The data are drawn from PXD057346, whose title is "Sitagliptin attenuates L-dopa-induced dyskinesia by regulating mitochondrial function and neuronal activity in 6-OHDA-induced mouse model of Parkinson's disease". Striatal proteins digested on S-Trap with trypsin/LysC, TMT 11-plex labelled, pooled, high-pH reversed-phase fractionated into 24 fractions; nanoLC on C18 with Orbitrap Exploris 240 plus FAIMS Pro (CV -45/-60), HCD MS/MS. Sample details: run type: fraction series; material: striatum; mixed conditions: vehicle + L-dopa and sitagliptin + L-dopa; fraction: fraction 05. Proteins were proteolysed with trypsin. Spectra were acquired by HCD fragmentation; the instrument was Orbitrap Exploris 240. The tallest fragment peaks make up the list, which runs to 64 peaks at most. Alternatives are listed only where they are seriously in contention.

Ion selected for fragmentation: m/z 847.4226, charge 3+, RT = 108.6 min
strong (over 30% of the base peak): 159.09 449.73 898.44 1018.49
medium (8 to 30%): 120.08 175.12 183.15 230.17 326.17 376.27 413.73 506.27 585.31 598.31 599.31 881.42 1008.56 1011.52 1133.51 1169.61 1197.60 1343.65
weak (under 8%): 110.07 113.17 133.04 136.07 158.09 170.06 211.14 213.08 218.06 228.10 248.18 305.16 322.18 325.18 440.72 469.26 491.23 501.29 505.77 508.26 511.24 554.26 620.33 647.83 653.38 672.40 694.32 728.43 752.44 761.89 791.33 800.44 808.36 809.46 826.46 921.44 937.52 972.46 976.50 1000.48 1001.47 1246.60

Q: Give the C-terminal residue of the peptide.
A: That is arginine (R).

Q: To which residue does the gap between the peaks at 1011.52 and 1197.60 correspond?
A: The distance between the peaks is 186.08, which fits the residue mass of tryptophan (W), 186.08.

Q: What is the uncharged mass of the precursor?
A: 2539.246 Da, which is the difference m/z − 1.00728 multiplied by 3.

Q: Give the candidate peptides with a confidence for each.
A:
1. (tmt)-DRGGPADIWPLDPLNGEWFR (confident)

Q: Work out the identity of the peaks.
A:
120.08  imm. F
158.09  y1-NH3
159.09  imm. W
175.12  y1
183.15  int PL-CO
211.14  int PL
213.08  int DP
230.17  intact tag
305.16  y2-NH3
322.18  y2
325.18  int PLN
326.17  int PLD
440.72  b7-H2O++
449.73  b7++
491.23  y3-NH3
501.29  b2
506.27  b8++
508.26  y3
511.24  int PLNGE
598.31  b4-NH3
599.31  b9++
647.83  b10++
694.32  y5
761.89  b12++
791.33  y6-NH3
808.36  y6
881.42  b7-NH3
898.44  b7
921.44  y7
1000.48  y8-H2O
1001.47  y8-NH3
1011.52  b8
1018.49  y8
1133.51  y9
1169.61  a9
1197.60  b9
1246.60  y10
1343.65  y11

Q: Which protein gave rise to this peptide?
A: N-acylethanolamine-hydrolyzing acid amidase (Naaa, Q9D7V9), residues 269 to 288.

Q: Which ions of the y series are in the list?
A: y1, y2, y3, y5, y6, y7, y8, y9, y10 and y11.

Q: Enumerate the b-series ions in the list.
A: b2, b7, b8, b9, b10 and b12.